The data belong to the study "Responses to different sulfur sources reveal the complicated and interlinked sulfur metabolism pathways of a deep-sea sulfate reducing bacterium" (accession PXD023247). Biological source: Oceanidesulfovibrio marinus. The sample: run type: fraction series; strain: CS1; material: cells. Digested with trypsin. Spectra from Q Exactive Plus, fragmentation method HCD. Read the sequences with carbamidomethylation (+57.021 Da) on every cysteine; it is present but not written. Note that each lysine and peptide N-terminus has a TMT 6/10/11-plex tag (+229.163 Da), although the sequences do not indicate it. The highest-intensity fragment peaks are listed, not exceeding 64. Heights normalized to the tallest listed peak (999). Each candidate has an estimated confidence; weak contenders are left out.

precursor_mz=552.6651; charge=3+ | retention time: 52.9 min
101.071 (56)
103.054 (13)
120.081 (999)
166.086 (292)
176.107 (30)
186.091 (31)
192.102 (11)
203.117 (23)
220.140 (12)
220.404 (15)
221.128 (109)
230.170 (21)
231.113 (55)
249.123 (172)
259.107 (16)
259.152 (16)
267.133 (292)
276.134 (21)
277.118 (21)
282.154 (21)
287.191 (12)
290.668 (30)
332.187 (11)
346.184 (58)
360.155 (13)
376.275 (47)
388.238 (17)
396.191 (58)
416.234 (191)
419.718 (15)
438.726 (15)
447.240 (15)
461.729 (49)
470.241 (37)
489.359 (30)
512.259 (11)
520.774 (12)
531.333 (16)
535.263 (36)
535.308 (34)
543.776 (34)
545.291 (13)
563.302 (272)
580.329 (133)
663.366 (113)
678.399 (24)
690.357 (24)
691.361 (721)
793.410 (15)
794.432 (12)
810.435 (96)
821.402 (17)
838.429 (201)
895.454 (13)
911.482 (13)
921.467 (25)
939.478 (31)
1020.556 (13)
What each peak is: 120.081 = F immonium; 376.275 = y_1+; 489.359 = y_2+; 678.399 = b_4+; 230.170 = whole tag; 531.333 = b_3+; 1020.556 = b_8+
Possible sequences:
#1 TSIFIDGGFLK (0.99)
Modified residues: only the fixed ones; Chemical formula: C73[13C]8H128N14[15N]2O20; Mass error: +2.1 ppm; Cleavages seen: 5 of 10; Taxon: Oceanidesulfovibrio marinus; Precursor neutral mass: 1654.973 Da; Residues whose order the peaks leave open: T1-I3, I5-G8